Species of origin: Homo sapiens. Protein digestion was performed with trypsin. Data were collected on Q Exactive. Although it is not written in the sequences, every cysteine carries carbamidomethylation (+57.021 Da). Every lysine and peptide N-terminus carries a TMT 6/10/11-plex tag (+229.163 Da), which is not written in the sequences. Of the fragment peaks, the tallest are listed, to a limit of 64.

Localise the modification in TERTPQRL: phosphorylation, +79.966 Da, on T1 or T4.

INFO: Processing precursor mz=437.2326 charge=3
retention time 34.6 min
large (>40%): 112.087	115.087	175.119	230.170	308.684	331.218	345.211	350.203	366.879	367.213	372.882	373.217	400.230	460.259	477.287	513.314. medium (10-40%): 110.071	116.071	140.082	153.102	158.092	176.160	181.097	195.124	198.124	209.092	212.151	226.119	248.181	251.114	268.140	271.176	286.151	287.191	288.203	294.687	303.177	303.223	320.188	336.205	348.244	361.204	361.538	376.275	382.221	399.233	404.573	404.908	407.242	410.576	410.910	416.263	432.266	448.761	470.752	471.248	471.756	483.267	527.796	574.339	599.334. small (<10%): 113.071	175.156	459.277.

So it is T4: TERT(+79.97)PQRL. T4, not T1, is consistent with b3(2+) at 308.684, b1 at 331.218 and b2 at 460.259.

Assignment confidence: firm
Labelled peaks:
y4	513.314
b4-98(2+)	350.203
b2	460.259
Imm-R-17	112.087
cleaved tag	230.170
b1	331.218
b3(2+)	308.684
a2	432.266
y3	416.263
b3-17	599.334
y3-17	399.233
a1	303.223
y2-17	271.176
internal PQR	382.221
y2	288.203
prec-98(3+)	404.573